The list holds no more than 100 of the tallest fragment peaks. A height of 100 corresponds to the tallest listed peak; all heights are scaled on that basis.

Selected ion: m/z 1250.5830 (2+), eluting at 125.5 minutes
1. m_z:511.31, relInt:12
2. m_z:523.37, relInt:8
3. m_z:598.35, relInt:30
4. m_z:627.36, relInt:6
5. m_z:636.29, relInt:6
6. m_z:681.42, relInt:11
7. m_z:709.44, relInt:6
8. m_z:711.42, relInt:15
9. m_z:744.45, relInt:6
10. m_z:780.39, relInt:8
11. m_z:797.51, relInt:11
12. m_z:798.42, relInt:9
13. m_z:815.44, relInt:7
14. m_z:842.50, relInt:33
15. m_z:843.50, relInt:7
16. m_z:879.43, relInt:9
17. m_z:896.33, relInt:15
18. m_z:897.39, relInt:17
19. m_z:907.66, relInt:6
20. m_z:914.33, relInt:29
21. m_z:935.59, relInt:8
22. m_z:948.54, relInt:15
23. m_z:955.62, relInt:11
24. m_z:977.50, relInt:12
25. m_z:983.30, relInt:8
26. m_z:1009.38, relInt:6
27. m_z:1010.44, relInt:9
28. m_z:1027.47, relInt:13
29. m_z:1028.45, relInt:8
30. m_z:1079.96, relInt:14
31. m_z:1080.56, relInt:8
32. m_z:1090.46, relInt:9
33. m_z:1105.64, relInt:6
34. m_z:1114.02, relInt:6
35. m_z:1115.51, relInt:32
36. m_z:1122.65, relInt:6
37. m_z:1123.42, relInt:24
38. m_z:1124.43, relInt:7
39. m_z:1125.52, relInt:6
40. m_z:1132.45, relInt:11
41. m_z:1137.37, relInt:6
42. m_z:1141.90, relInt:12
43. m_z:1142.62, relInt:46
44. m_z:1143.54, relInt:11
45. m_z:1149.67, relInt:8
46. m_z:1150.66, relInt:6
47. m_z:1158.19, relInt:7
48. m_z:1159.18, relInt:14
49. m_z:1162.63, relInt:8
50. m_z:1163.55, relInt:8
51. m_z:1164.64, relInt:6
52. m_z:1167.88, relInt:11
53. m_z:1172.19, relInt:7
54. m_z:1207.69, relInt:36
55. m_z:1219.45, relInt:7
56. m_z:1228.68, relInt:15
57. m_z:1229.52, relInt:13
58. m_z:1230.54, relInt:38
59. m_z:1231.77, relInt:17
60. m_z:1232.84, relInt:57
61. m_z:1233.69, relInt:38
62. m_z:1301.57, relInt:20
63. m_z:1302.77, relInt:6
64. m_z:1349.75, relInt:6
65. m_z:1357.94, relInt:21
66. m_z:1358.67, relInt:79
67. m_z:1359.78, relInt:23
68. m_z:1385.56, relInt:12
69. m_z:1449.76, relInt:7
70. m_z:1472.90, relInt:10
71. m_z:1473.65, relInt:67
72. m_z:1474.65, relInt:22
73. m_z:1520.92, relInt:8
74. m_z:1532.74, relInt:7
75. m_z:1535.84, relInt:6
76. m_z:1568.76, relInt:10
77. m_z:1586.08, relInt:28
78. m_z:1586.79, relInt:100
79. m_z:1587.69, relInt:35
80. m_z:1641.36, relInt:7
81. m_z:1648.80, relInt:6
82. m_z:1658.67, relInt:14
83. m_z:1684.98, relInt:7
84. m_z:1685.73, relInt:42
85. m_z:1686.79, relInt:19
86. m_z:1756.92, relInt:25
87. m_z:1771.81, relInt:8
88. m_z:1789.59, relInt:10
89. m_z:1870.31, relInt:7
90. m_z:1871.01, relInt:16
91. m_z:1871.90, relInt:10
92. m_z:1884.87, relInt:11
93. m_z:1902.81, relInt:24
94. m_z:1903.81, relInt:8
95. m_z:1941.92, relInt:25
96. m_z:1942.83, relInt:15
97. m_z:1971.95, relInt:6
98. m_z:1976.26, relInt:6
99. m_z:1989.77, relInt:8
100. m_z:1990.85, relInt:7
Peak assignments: {"511.31": "y5", "598.35": "y6", "711.42": "y7", "815.44": "b9", "842.50": "y8", "879.43": "y17(2+)", "896.33": "b10-H2O", "897.39": "b10-NH3", "914.33": "b10", "955.62": "y9", "1009.38": "b11-H2O", "1010.44": "b11-NH3", "1027.47": "b11", "1028.45": "b11 13C", "1115.51": "y10", "1142.62": "b12", "1143.54": "b12 13C", "1230.54": "y11", "1301.57": "y12", "1302.77": "y12 13C", "1358.67": "y13", "1359.78": "y13 13C", "1385.56": "b15", "1473.65": "y14", "1474.65": "y14 13C", "1568.76": "y15-H2O", "1586.79": "y15", "1587.69": "y15 13C", "1658.67": "b17", "1685.73": "y16", "1686.79": "y16 13C", "1756.92": "y17", "1771.81": "b18-H2O", "1871.01": "y18", "1871.90": "y18 13C", "1884.87": "b19-H2O", "1902.81": "b19", "1903.81": "b19 13C", "1941.92": "y19", "1942.83": "y19 13C", "1971.95": "b20-H2O", "1989.77": "b20", "1990.85": "b20 13C"}
Interpretation: AEGSDVANAVLDGADC(cam)IMLSGETAK(+6) [confident]
PTMs: carbamidomethylation on C16 and a heavy SILAC label on K25 | Chemical formula: C95[13C]6H168N28O41S2 | Matched intensity: 60% | Cleavages seen: 15 of 24 | Source protein: Pyruvate kinase PKM (Pkm, P52480) | Neutral mass: 2499.151 Da

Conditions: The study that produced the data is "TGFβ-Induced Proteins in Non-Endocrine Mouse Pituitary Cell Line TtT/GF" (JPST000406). Organism of origin: Mus musculus. Conditions of this sample: strain: TtT/GF; material: cultured cells; silac mix: vehicle (light) and SB431542 TGFβ receptor I inhibitor (heavy); fraction: fraction 1. Enzyme used for proteolysis: trypsin. MS instrument: LTQ Orbitrap. Expect fragment mass errors of up to 0.5 m/z.